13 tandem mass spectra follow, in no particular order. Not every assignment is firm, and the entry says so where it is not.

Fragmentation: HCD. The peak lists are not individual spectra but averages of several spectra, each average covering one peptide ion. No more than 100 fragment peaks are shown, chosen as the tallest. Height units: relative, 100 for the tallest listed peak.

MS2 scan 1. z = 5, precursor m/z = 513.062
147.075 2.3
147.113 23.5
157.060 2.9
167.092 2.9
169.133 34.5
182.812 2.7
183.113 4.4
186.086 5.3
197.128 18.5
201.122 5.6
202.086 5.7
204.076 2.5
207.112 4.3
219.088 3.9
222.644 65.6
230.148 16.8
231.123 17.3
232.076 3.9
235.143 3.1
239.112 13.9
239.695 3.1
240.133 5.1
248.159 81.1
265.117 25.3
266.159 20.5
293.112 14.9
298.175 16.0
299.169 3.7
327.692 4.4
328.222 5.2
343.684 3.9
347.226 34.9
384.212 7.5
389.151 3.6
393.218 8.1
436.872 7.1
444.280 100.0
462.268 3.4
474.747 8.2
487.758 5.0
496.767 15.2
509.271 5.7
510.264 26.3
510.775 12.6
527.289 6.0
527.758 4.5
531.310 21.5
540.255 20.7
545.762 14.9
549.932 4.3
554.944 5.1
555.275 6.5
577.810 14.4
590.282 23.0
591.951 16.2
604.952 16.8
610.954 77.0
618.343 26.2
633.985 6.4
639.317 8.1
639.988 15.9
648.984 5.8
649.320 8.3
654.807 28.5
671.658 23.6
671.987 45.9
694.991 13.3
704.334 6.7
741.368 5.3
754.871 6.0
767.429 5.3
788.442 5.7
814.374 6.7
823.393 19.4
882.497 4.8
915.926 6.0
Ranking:
- YEKHKVYAC(cam)EVTHQGLSSPVTK: very strong, 99%
Monoisotopic mass: 2560.2744 Da
Bond coverage: 18 of 21
Stretches of unproven order: Y1-E2, K3-K5
Matched peaks:
  147.113 y1
  248.159 y2
  347.226 y3
  444.280 y4
  222.644 y4++
  531.310 y5
  266.159 y5++
  618.343 y6
  788.442 y8
  527.289 y10++
  577.810 y11++
  293.112 b2
  343.684 b5++
  393.218 b6++
  474.747 b7++
  510.264 b8++
  590.282 b9++
  654.807 b10++
  436.872 b10+++
  704.334 b11++
  754.871 b12++
  823.393 b13++
  591.951 b14+++
  915.926 b15++
  610.954 b15+++
  230.148 y2-H2O
  540.255 b4-H2O
  767.429 b6-H2O
  384.212 b6-H2O++
  814.374 b13-H2O++
  265.117 a2
  169.133 int PV-CO
  183.113 int VT-H2O
  186.086 int QG
  197.128 int PV
  201.122 int VT
  204.076 int AC(cam)-CO
  232.076 int AC(cam)
  239.112 int TH
  298.175 int PVT
  299.169 int QGL
  389.151 int C(cam)EV
  462.268 int KVYA
  510.775 b8++ isotope

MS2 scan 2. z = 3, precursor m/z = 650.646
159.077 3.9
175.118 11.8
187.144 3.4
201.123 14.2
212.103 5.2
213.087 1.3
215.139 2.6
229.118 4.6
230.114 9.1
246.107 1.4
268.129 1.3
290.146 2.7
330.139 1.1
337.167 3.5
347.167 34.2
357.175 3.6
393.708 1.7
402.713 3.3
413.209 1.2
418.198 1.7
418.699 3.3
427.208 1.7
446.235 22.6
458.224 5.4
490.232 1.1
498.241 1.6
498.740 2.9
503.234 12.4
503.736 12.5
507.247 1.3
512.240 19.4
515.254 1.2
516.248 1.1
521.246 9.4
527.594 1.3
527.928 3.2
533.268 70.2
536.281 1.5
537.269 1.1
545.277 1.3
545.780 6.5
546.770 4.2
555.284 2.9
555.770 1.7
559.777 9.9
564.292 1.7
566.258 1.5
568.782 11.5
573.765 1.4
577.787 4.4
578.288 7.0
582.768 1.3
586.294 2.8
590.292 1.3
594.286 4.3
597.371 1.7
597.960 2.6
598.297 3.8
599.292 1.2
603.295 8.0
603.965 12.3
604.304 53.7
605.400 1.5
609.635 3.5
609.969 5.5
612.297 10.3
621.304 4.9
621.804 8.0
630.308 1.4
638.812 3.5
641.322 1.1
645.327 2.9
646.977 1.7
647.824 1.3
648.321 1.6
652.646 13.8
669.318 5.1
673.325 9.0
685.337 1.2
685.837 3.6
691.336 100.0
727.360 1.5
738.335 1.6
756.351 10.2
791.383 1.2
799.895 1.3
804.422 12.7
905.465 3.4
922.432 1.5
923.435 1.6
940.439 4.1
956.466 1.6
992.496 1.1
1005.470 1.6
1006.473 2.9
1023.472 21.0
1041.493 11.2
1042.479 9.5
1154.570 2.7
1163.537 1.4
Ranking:
- DIQM(cam)TQSPSTLSASVGDR: very strong, 99%
Monoisotopic mass: 1948.9160 Da
Bond coverage: 14 of 17
Stretches of unproven order: M4-S7
Matched peaks:
  175.118 y1
  290.146 y2
  347.167 y3
  446.235 y4
  533.268 y5
  604.304 y6
  691.336 y7
  804.422 y8
  402.713 y8++
  905.465 y9
  992.496 y10
  545.277 y11++
  612.297 y17+++
  229.118 b2
  357.175 b3
  330.139 y3-NH3
  515.254 y5-H2O
  586.294 y6-H2O
  673.325 y7-H2O
  337.167 y7-H2O++
  393.708 y8-H2O++
  201.123 a2
  159.077 int SA
  187.144 int TL-CO
  212.103 int TQ-H2O
  215.139 int TL
  230.114 int TQ
  246.107 int SAS

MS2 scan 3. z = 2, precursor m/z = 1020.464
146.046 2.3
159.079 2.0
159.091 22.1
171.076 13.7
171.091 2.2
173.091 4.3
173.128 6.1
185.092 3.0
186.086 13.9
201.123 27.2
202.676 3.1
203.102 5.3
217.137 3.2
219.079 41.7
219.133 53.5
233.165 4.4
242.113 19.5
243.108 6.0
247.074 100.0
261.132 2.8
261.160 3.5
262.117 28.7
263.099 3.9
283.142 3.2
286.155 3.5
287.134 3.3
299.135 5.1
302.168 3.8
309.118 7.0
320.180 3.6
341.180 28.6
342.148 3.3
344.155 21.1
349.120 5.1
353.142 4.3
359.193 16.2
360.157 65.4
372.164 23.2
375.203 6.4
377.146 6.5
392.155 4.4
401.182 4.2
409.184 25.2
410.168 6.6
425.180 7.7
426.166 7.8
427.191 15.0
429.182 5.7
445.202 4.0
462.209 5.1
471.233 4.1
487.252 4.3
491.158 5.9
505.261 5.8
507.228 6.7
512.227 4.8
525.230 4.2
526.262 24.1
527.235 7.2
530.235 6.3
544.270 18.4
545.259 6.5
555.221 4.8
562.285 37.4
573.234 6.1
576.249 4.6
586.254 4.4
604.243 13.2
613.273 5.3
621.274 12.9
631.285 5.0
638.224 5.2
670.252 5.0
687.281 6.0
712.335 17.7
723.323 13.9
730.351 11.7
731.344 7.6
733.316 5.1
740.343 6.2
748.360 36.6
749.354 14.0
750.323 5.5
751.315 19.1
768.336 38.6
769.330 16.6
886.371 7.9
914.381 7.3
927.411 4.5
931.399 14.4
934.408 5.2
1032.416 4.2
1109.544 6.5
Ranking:
- DMIFNFYFDVWGQGTTV: very strong, 99%
Monoisotopic mass: 2038.9135 Da
Bond coverage: 11 of 16
Stretches of unproven order: D1-M2, F8-V10, Q13-G14, T16-V17
Matched peaks:
  219.133 y2
  320.180 y3
  505.261 y5
  562.285 y6
  748.360 y7
  247.074 b2
  360.157 b3
  507.228 b4
  621.274 b5
  768.336 b6
  931.399 b7
  201.123 y2-H2O
  302.168 y3-H2O
  359.193 y4-H2O
  487.252 y5-H2O
  544.270 y6-H2O
  545.259 y6-NH3
  730.351 y7-H2O
  342.148 b3-H2O
  604.243 b5-NH3
  750.323 b6-H2O
  751.315 b6-NH3
  914.381 b7-NH3
  219.079 a2
  740.343 a6
  159.079 int GT
  185.092 int TT-H2O
  186.086 int GQ
  203.102 int TT
  233.165 int IF-CO
  243.108 int GQG
  261.160 int IF
  262.117 int FN
  263.099 int FD
  286.155 int VW
  287.134 int QGT
  344.155 int GQGT
  372.164 int WGQ
  375.203 int IFN
  401.182 int DVW
  409.184 int FNF
  425.180 int NFY
  426.166 int YFD
  429.182 int WGQG
  471.233 int VWGQ
  525.230 int YFDV
  573.234 int FYFD
  159.091 imm. W
  731.344 y7-H2O isotope
  749.354 y7 isotope
  769.330 b6 isotope

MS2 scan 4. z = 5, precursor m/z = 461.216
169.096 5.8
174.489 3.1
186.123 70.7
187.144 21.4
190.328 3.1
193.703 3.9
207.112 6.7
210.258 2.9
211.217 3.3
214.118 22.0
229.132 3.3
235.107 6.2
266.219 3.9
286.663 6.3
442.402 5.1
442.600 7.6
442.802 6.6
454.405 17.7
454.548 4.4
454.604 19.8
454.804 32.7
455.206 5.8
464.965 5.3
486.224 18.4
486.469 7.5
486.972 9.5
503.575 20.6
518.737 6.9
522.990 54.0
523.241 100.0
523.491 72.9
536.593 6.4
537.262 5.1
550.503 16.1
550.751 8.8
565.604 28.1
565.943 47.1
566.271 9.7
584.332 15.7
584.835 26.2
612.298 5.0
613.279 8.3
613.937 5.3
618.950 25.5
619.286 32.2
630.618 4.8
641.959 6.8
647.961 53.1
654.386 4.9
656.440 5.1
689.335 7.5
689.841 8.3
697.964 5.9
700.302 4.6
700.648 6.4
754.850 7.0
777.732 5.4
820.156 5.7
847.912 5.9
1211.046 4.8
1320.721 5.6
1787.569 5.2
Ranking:
- NVFSC(cam)SVMHEALHNHYTQK: strong, 90%
Monoisotopic mass: 2301.0419 Da
Bond coverage: 7 of 18
Stretches of unproven order: N1-V2, H9-K19
Matched peaks:
  689.335 y11++
  754.850 y12++
  503.575 y12+++
  536.593 y13+++
  847.912 y14++
  565.604 y14+++
  618.950 y15+++
  647.961 y16+++
  214.118 b2
  612.298 y10-NH3++
  186.123 a2
  455.206 int SVMH
  565.943 y14+++ isotope
  566.271 y14+++ 2nd isotope
  619.286 y15+++ isotope
  689.841 y11++ isotope

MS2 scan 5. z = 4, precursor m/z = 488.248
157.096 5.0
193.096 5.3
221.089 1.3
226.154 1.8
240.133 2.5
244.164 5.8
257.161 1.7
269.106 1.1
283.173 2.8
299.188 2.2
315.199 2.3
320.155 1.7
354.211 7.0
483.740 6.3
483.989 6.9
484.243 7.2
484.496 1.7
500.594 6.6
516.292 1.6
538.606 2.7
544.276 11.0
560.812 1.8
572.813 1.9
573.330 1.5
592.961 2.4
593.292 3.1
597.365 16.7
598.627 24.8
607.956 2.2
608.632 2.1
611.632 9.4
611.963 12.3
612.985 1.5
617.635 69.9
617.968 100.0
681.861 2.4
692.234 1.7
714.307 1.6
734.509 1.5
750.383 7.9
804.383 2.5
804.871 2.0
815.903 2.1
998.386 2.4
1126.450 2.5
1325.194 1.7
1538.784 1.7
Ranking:
- VGYMHW(ox)YQQKPGK(ox)APK: moderate, 65%
- VGYMHWYQQKP(ox)GK(ox)APK: very weak, 15%
Too few site-determining ions to place the modification firmly.
Matched peaks, assuming the first:
  244.164 y2
  315.199 y3
  681.861 y11++
  750.383 y12++
  500.594 y12+++
  815.903 y13++
  544.276 y13+++
  598.627 y14+++
  617.635 y15+++
  157.096 b2
  320.155 b3
  226.154 y2-H2O
  483.740 p-H2O++++
  483.989 p-NH3++++
  193.096 int GY-CO
  221.089 int GY
  257.161 int QK
  269.106 int MH
  283.173 int KPG
  354.211 int QKP
  484.243 p-NH3++++ isotope
  484.496 p-NH3++++ 2nd isotope
  617.968 y15+++ isotope

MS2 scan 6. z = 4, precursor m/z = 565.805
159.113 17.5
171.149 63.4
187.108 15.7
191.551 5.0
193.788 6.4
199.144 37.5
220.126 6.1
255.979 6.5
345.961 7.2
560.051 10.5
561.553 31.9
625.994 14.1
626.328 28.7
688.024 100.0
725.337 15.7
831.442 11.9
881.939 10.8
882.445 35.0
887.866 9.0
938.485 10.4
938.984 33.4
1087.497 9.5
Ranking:
- VVSVLTVLHQDW(ox)LNGKEYK(ox): weak, 55%
- VVSVLTVLH(ox)QDWLNGKEYK(ox): very weak, 30%
Too few site-determining ions to place the modification firmly.
Matched peaks, assuming the first:
  725.337 y11++
  881.939 y14++
  938.485 y15++
  625.994 y15+++
  688.024 y17+++
  199.144 b2
  171.149 a2
  561.553 p-NH3++++
  159.113 int VS-CO
  187.108 int VS
  626.328 y15+++ isotope

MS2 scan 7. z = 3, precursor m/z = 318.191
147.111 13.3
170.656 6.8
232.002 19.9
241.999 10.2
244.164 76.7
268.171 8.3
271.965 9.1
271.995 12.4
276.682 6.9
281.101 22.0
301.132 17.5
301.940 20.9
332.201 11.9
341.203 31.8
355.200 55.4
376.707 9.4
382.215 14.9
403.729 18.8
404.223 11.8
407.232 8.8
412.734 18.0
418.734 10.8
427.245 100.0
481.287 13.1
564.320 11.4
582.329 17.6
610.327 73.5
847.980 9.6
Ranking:
- VD(-h2o)KRVEPK: very strong, 98%
Monoisotopic mass: 951.5502 Da
Bond coverage: 4 of 7
Stretches of unproven order: D2-R4, V5-E6
Matched peaks:
  147.111 y1
  244.164 y2
  427.245 y7++
  481.287 b4
  355.200 b6++
  403.729 b7++
  418.734 y7-NH3++
  382.215 int D(-h2o)KR

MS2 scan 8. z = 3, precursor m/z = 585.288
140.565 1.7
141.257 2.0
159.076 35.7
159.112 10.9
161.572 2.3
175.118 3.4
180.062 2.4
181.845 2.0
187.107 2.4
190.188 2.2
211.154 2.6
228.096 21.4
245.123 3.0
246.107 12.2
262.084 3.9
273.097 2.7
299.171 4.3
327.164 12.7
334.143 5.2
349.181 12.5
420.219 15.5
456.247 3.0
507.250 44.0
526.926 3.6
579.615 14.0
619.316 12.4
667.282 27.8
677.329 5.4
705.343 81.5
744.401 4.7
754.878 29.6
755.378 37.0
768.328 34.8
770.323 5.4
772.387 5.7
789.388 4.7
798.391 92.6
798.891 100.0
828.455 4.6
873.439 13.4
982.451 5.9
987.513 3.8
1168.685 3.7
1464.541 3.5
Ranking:
- SASVGDRVTITC(cam)SASSR: very strong, 99%
Monoisotopic mass: 1752.8425 Da
Bond coverage: 12 of 16
Stretches of unproven order: S1-A2, G5-D6, R7-V8
Matched peaks:
  175.118 y1
  349.181 y3
  420.219 y4
  507.250 y5
  667.282 y6
  334.143 y6++
  768.328 y7
  982.451 y9
  619.316 y11++
  705.343 y13++
  754.878 y14++
  798.391 y15++
  159.076 b2
  246.107 b3
  772.387 b8
  873.439 b9
  245.123 y2-NH3
  789.388 y15-H2O++
  228.096 b3-H2O
  327.164 b4-H2O
  744.401 a8
  579.615 p-NH3+++
  159.112 int SV-CO
  187.107 int SV
  262.084 int TC(cam)
  755.378 y14++ isotope
  798.891 y15++ isotope

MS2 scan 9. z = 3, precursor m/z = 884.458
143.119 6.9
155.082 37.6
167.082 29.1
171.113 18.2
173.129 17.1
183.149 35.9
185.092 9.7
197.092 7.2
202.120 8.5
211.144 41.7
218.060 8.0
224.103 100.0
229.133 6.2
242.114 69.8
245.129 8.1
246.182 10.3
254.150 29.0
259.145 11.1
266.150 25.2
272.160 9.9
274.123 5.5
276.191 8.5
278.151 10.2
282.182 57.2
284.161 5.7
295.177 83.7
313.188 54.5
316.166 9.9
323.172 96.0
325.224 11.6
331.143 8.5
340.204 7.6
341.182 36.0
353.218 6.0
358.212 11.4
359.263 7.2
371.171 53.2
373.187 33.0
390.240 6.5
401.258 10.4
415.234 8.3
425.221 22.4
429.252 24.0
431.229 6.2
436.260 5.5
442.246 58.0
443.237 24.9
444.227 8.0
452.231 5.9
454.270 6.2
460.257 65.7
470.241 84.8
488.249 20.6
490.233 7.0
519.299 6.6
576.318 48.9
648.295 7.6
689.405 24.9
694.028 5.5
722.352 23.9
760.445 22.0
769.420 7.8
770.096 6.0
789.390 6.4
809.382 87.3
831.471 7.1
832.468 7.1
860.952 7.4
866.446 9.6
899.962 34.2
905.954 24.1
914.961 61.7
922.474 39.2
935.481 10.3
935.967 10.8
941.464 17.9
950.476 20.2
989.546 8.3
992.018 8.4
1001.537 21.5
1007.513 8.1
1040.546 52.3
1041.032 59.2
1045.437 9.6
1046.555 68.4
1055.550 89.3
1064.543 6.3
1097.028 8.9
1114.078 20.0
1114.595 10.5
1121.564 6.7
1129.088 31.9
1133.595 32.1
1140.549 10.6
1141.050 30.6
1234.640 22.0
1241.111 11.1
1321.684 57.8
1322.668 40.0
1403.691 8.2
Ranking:
- GPSVFPLAPSSK(hex)STSGGTAALGC(cam)LVK: very strong, 99%
Monoisotopic mass: 2650.3524 Da
Bond coverage: 18 of 25
Stretches of unproven order: G1-P2, P6-A8, P9-S11, G17-T18, V25-K26
Matched peaks:
  246.182 y2
  359.263 y3
  519.299 y4
  576.318 y5
  689.405 y6
  760.445 y7
  831.471 y8
  989.546 y10
  1046.555 y11
  1133.595 y12
  1234.640 y13
  1321.684 y14
  155.082 b2
  242.114 b3
  341.182 b4
  488.249 b5
  769.420 b8
  1040.546 b11
  224.103 b3-H2O
  323.172 b4-H2O
  470.241 b5-H2O
  935.481 b10-H2O
  313.188 a4
  460.257 a5
  266.150 int PSV-H2O
  282.182 int PLA
  284.161 int PSV
  331.143 int LGC(cam)
  358.212 int FPL
  373.187 int C(cam)LV
  429.252 int FPLA
  431.229 int PSVF
  444.227 int LGC(cam)L
  832.468 y8 isotope
  1322.668 y14 isotope

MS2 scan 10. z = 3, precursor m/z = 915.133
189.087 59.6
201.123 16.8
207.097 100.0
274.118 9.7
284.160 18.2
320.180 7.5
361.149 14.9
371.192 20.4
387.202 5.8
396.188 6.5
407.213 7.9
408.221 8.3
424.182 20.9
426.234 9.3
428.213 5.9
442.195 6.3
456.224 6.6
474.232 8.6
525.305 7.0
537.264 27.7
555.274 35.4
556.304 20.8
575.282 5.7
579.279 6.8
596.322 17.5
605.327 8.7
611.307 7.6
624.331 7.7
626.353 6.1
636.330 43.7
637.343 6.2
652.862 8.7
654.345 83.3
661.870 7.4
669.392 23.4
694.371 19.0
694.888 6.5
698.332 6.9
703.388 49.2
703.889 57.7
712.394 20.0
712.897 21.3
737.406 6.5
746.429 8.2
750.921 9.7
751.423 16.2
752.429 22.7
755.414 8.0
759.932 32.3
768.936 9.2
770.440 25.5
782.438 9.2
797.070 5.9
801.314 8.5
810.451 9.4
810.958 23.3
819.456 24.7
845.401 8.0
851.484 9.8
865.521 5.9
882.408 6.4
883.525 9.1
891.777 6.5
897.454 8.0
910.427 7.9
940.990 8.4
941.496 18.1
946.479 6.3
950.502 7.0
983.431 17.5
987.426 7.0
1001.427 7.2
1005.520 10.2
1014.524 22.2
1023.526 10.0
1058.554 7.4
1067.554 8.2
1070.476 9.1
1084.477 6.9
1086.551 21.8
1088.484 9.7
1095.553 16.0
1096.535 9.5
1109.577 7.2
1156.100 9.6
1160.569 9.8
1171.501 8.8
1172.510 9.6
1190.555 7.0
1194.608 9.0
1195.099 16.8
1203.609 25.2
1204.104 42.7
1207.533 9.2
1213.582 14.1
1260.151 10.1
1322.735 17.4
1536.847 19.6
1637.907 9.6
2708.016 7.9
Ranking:
- ESGPALVKPTQTLTLTC(cam)TFSGFSLST: very strong, 99%
Monoisotopic mass: 2742.3786 Da
Bond coverage: 16 of 25
Stretches of unproven order: E1-A5, P9-T12, C17-T18, S25-T26
Matched peaks:
  207.097 y2
  320.180 y3
  407.213 y4
  611.307 y6
  698.332 y7
  845.401 y8
  1207.533 y11
  442.195 b5
  555.274 b6
  654.345 b7
  782.438 b8
  605.327 b12++
  1322.735 b13
  661.870 b13++
  712.394 b14++
  1536.847 b15
  768.936 b15++
  1637.907 b16
  819.456 b16++
  1023.526 b19++
  1095.553 b21++
  1088.484 y10-H2O
  424.182 b5-H2O
  537.264 b6-H2O
  636.330 b7-H2O
  596.322 b12-H2O++
  652.862 b13-H2O++
  703.388 b14-H2O++
  703.889 b14-NH3++
  759.932 b15-H2O++
  810.451 b16-H2O++
  810.958 b16-NH3++
  940.990 b18-H2O++
  941.496 b18-NH3++
  1014.524 b19-H2O++
  1058.554 b20-NH3++
  1086.551 b21-H2O++
  1160.569 b22-NH3++
  1203.609 b23-H2O++
  1204.104 b23-NH3++
  1260.151 b24-H2O++
  189.087 a2
  626.353 a7
  201.123 int SL
  428.213 int PTQT
  637.343 b7-H2O isotope
  712.897 b14++ isotope

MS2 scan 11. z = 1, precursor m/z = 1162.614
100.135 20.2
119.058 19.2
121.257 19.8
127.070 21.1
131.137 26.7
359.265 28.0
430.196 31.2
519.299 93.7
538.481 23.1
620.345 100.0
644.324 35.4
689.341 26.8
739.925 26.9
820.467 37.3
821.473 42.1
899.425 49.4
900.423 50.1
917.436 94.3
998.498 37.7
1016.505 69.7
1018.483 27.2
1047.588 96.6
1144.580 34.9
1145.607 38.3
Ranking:
- NQ(deam)VSLTC(cam)LVK: moderate, 70%
- N(deam)QVSLTC(cam)LVK: very weak, 25%
Too few site-determining ions to place the modification firmly.
Matched peaks, assuming the first:
  359.265 y3
  519.299 y4
  620.345 y5
  820.467 y7
  430.196 b4
  644.324 b6
  917.436 b8
  1016.505 b9
  899.425 b8-H2O
  900.423 b8-NH3
  998.498 b9-H2O
  1144.580 p-H2O
  1145.607 p-NH3

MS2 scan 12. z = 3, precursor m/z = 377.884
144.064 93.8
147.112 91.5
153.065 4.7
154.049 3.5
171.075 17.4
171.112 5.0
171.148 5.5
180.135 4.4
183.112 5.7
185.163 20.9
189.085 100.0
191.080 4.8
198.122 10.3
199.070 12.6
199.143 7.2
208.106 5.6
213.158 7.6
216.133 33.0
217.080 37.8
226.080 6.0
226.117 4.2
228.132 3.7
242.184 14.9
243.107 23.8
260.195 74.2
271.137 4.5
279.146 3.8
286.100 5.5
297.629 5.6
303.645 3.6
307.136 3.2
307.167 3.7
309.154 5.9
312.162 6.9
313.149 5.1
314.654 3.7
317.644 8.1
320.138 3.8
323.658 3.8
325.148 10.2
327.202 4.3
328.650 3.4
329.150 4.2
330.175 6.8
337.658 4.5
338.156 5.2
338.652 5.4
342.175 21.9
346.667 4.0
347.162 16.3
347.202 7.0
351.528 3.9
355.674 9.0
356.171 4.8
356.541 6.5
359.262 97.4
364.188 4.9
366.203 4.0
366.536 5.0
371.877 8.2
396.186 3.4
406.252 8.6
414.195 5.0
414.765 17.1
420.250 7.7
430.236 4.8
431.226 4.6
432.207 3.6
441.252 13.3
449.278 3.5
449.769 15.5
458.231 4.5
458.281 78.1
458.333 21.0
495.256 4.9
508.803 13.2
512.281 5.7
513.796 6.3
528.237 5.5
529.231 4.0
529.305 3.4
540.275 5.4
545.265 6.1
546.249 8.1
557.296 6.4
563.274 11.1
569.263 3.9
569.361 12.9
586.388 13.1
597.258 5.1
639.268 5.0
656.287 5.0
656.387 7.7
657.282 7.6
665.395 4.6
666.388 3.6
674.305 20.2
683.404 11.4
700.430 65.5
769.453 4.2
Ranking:
- DTSKNQVVLK: very strong, 99%
Monoisotopic mass: 1130.6295 Da
Bond coverage: 9 of 9
Stretches of unproven order: none
Matched peaks:
  147.112 y1
  260.195 y2
  359.262 y3
  180.135 y3++
  458.333 y4
  586.388 y5
  700.430 y6
  414.765 y7++
  458.281 y8++
  508.803 y9++
  217.080 b2
  432.207 b4
  546.249 b5
  674.305 b6
  337.658 b6++
  242.184 y2-H2O
  569.361 y5-NH3
  683.404 y6-NH3
  406.252 y7-NH3++
  449.278 y8-H2O++
  449.769 y8-NH3++
  199.070 b2-H2O
  286.100 b3-H2O
  414.195 b4-H2O
  528.237 b5-H2O
  657.282 b6-NH3
  328.650 b6-H2O++
  189.085 a2
  371.877 p-H2O+++
  171.148 int VV-CO
  185.163 int VL-CO
  198.122 int SK-H2O
  199.143 int VV
  213.158 int VL
  216.133 int SK
  228.132 int QV
  243.107 int NQ
  312.162 int SKN-H2O
  327.202 int QVV
  330.175 int SKN
  342.175 int NQV
  431.226 int TSKN
  458.231 int SKNQ

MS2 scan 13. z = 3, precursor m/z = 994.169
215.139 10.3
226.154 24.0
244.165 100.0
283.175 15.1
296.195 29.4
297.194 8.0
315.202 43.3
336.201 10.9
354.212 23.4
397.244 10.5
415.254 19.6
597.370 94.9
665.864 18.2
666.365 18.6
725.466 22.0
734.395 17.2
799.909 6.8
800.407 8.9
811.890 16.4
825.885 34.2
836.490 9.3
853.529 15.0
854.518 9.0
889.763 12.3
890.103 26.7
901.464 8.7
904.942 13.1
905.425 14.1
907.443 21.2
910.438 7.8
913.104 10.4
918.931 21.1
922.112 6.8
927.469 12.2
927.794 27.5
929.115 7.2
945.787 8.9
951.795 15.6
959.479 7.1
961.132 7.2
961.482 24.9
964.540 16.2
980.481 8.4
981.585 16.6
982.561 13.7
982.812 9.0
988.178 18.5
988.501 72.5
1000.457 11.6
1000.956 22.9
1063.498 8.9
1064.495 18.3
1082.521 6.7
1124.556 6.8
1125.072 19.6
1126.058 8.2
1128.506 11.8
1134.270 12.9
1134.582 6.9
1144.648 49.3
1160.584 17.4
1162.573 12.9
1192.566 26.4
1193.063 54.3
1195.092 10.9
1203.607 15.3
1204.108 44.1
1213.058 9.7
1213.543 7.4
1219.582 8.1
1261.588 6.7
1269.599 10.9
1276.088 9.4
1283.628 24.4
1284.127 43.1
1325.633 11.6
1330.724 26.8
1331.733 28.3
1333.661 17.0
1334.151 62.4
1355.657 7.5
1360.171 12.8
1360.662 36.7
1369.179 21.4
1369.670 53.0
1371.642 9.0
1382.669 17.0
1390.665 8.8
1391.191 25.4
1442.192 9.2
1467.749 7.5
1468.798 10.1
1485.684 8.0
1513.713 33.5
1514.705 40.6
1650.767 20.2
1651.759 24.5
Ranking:
- VTITC(cam)SASSRVGYMHWYQQKPGKAPK: very strong, 99%
Monoisotopic mass: 2979.4848 Da
Bond coverage: 20 of 25
Stretches of unproven order: S6-A7, S8-R10, P21-G22, P25-K26
Matched peaks:
  244.165 y2
  315.202 y3
  597.370 y6
  725.466 y7
  853.529 y8
  981.585 y9
  1144.648 y10
  1330.724 y11
  665.864 y11++
  1467.749 y12
  734.395 y12++
  799.909 y13++
  959.479 y16++
  1124.556 y19++
  1203.607 y21++
  1283.628 y22++
  1334.151 y23++
  889.763 y23+++
  1390.665 y24++
  927.469 y24+++
  961.132 y25+++
  415.254 b4
  1063.498 b10
  1162.573 b11
  1219.582 b12
  1382.669 b13
  1513.713 b14
  1650.767 b15
  825.885 b15++
  918.931 b16++
  1000.457 b17++
  1064.495 b18++
  1128.506 b19++
  1192.566 b20++
  1269.599 b22++
  1333.661 b23++
  1369.179 b24++
  226.154 y2-H2O
  297.194 y3-H2O
  836.490 y8-NH3
  964.540 y9-NH3
  901.464 y15-NH3++
  1195.092 y21-NH3++
  1325.633 y23-NH3++
  296.195 b3-H2O
  397.244 b4-H2O
  910.438 b16-NH3++
  1360.171 b24-H2O++
  1360.662 b24-NH3++
  1134.582 a11
  988.178 p-H2O+++
  988.501 p-NH3+++
  215.139 int TI
  283.175 int KPG
  354.212 int QKP
  666.365 y11++ isotope
  800.407 y13++ isotope
  890.103 y23+++ isotope
  927.794 y24+++ isotope
  1000.956 b17++ isotope
  1193.063 b20++ isotope
  1284.127 y22++ isotope
  1331.733 y11 isotope
  1369.670 b24++ isotope
  1514.705 b14 isotope
  1651.759 b15 isotope